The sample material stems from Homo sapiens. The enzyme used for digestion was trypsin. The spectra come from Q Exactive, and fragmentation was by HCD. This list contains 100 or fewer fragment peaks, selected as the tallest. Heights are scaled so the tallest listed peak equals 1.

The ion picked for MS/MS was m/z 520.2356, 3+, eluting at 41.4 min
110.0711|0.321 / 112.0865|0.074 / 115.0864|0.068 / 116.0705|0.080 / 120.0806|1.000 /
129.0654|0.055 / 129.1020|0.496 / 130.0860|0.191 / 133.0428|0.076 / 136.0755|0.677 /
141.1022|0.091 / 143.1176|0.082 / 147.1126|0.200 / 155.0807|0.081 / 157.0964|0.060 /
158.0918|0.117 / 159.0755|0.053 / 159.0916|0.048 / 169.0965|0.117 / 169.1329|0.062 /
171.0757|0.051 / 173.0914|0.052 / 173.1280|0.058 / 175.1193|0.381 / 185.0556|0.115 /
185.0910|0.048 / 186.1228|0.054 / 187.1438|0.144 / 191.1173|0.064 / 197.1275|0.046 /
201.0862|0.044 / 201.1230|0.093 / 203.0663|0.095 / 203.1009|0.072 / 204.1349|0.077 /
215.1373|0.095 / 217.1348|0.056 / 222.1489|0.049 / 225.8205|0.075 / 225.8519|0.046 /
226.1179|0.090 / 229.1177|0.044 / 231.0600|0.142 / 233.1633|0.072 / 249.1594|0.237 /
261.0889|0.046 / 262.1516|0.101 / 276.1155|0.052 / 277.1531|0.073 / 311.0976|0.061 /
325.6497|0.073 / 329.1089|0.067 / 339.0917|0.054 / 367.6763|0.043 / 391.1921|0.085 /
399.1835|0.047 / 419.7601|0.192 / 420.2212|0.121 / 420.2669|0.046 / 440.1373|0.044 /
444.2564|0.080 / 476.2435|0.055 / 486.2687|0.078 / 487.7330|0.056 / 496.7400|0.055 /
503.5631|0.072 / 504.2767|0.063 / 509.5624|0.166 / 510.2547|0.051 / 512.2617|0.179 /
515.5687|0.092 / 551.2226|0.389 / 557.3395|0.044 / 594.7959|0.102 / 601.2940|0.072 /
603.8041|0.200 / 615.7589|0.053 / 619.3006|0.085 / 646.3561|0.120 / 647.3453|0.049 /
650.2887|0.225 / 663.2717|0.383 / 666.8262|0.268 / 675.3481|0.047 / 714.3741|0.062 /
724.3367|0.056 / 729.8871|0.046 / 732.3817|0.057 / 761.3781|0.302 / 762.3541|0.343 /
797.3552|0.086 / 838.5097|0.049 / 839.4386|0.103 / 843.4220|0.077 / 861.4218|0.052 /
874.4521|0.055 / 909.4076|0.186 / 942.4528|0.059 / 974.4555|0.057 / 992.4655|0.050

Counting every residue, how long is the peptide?
Peptide length = 12 residues.

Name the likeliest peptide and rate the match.
FRDEDVFVC[Carbamidomethyl]ESR
Confidence: very strong, 99%

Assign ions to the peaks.
112.09 (imm. R-NH3), 120.08 (imm. F), 133.04 (imm. C(cam)), 158.09 (y(1)-NH3+), 175.12 (y(1)+), 262.15 (y(2)+), 276.12 (y(4)++), 325.65 (y(5)++), 391.19 (y(3)+), 399.18 (y(6)++), 551.22 (y(4)+), 650.29 (y(5)+), 663.27 (b(5)+), 797.36 (y(6)+), 909.41 (b(7)+)